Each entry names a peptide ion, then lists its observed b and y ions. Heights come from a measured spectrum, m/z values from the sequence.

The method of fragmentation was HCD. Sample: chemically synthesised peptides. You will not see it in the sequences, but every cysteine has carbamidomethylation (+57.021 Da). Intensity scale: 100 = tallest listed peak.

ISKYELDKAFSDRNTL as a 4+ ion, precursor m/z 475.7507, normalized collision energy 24
132.102	8	y1
201.123	2	b2
233.150	2	y2
503.294	1	y4
526.280	2	y9++
556.618	6	b14+++
567.293	7	y14+++
583.794	4	y10++
590.300	33	b15+++
596.304	100	y15+++
618.321	2	y5
621.324	1	b5
640.336	3	y11++
704.857	3	y12++
705.353	5	y6
786.389	14	y13++
852.421	2	y7

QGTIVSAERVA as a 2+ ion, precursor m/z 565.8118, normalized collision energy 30
186.087	11	b2
287.135	14	b3
345.224	5	y3
400.219	5	b4
474.267	7	y4
499.287	2	b5
521.288	2	b10++
545.304	16	y5
632.336	100	y6
731.405	63	y7
844.489	18	y8
945.536	11	y9
1002.558	7	y10

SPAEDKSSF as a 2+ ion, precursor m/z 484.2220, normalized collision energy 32
166.086	17	y1
185.092	32	b2
253.118	9	y2
256.129	12	b3
340.150	2	y3
358.167	6	b7++
385.172	4	b4
401.682	2	b8++
440.706	100	y8++
468.245	9	y4
500.199	3	b5
583.272	21	y5
628.294	5	b6
712.315	27	y6
715.326	5	b7
783.352	52	y7
802.358	2	b8
880.405	4	y8

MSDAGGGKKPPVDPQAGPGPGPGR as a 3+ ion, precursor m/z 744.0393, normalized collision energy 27
319.174	10	y7++
334.107	10	b3
495.759	65	y11++
620.803	100	b13++
637.342	20	y7
694.363	30	y8
699.860	20	y15++
765.400	25	y9
768.877	10	b16++
797.388	10	b17++
832.398	10	b9
913.487	20	y20++
949.006	10	y21++
990.512	65	y11
1006.519	5	y22++
1240.599	25	b13

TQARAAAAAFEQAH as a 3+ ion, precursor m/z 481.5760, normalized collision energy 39
156.077	100	y1
227.114	36	y2
230.114	9	b2
264.648	1	b5++
300.167	5	b6++
301.151	1	b3
316.145	3	y5++
335.685	3	b7++
355.172	9	y3
371.204	1	b8++
457.252	5	b4
484.215	16	y4
528.289	5	b5
599.326	16	b6
607.307	3	y12++
631.283	11	y5
670.363	34	b7
702.321	4	y6
741.400	23	b8
773.358	2	y7
812.437	11	b9
959.506	3	b10
1088.548	1	b11

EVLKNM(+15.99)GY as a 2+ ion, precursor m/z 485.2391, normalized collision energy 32
182.081	75	y1
229.118	30	b2
239.103	33	y2
371.184	8	y6++
386.138	12	y3
500.181	35	y4
628.276	98	y5
741.360	100	y6
788.397	6	b7
840.428	4	y7

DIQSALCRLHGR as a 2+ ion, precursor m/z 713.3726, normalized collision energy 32
175.119	29	y1
229.118	7	b2
232.140	9	y2
357.177	8	b3
369.199	10	y3
444.209	6	b4
482.283	11	y4
535.288	4	y9++
599.317	8	y10++
655.859	100	y11++
944.462	7	b8
1057.546	6	b9
1194.605	6	b10
1251.626	14	b11

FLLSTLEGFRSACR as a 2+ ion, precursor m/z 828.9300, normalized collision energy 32
175.119	50	y1
261.160	100	b2
374.244	17	b3
427.208	50	y7++
493.219	33	y4
698.854	33	y12++
853.410	17	y7
1482.741	17	b13

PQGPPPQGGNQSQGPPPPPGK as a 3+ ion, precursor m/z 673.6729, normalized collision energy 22
226.119	9	b2
283.140	15	b3
301.187	15	y3
345.203	61	y7++
373.713	15	y8++
380.193	12	b4
398.240	36	y4
437.743	3	y9++
477.246	18	b5
481.259	12	y10++
495.293	27	y5
545.288	12	y11++
592.345	27	y6
602.309	6	y12++
630.820	6	y13++
659.331	24	y14++
689.398	64	y7
702.357	36	b7
746.420	100	y8
759.378	15	b8
771.887	12	y16++
816.400	6	b9
820.413	9	y17++
868.939	12	y18++
874.478	24	y9
930.443	12	b10
961.510	36	y10
1058.501	12	b11
1145.533	15	b12
1273.592	12	b13
1317.655	3	y14
1330.613	18	b14

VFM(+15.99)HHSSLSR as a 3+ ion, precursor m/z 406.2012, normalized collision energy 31
175.119	12	y1
247.144	6	b2
262.151	8	y2
343.683	32	y6++
375.235	10	y3
412.212	86	y7++
462.267	24	y4
485.730	48	y8++
549.299	79	y5
559.264	81	y9++
686.358	100	y6
823.417	32	y7

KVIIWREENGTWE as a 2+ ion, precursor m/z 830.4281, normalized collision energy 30
148.060	17	y1
228.171	38	b2
334.140	100	y2
341.255	54	b3
435.187	4	y3
454.339	27	b4
492.209	4	y4
584.827	8	b9++
606.252	6	y5
613.338	15	b10++
640.418	8	b5
663.862	73	b11++
756.902	46	b12++
796.519	12	b6
925.562	8	b7
1020.438	33	y8
1054.604	23	b8
1168.647	23	b9
1206.517	87	y9
1225.669	17	b10
1319.601	65	y10
1326.716	54	b11
1432.686	69	y11
1531.754	15	y12

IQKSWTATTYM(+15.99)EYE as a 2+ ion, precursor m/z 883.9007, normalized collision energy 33
148.060	60	y1
242.150	86	b2
311.124	100	y2
370.245	11	b3
457.277	33	b4
509.272	6	b9++
587.202	33	y4
643.356	13	b5
664.321	8	b11++
744.404	21	b6
750.265	6	y5
815.441	19	b7
916.489	22	b8
1017.536	17	b9
1180.600	17	b10
1327.635	10	b11
1456.678	10	b12
1525.651	6	y12